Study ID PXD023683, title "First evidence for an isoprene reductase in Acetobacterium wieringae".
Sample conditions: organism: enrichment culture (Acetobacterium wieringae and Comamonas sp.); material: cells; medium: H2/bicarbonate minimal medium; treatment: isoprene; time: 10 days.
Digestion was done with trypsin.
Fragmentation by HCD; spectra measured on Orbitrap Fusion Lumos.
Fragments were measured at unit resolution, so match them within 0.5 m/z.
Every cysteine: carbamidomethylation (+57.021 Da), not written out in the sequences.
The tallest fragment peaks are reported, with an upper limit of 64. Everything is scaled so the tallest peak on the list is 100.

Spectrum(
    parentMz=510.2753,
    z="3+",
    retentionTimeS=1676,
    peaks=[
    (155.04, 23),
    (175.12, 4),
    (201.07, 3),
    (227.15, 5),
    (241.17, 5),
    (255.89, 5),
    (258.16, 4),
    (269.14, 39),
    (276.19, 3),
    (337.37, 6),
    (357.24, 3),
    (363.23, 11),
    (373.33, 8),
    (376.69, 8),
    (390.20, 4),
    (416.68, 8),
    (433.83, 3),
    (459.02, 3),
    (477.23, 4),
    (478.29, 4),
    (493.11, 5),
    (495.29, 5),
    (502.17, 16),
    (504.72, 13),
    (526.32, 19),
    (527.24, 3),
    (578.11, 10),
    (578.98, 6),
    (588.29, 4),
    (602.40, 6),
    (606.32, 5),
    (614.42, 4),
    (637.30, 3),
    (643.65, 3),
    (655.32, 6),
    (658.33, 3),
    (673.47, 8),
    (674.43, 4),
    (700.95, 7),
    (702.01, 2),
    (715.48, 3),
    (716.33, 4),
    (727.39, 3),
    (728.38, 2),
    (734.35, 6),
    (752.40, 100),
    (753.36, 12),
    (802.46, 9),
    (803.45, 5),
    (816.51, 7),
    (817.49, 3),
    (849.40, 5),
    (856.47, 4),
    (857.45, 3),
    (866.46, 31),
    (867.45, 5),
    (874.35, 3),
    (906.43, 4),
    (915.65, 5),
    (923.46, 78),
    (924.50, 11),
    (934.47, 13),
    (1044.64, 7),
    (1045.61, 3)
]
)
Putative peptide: KDIQEIEYHVVR
Estimated confidence: very high, 99%
Could also be: none found
Modified residues: none
Elemental formula: C68H109N19O21
Precursor error: -0.3 ppm
Cleavages seen: 9 of 11
Observed mass: 1527.804 Da
What each peak is:
* 175.12 = y_1+
* 227.15 = b_2-NH3+
* 357.24 = b_3+
* 373.33 = y_3+
* 504.72 = prec-H2O+++
* 578.11 = y_9-H2O++
* 614.42 = b_5+
* 643.65 = y_10++
* 673.47 = y_5+
* 674.43 = y_5+ 13C
* 700.95 = y_11++
* 727.39 = b_6+
* 802.46 = y_6+
* 803.45 = y_6+ 13C
* 856.47 = b_7+
* 915.65 = y_7+
* 1044.64 = y_8+
* 1045.61 = y_8+ 13C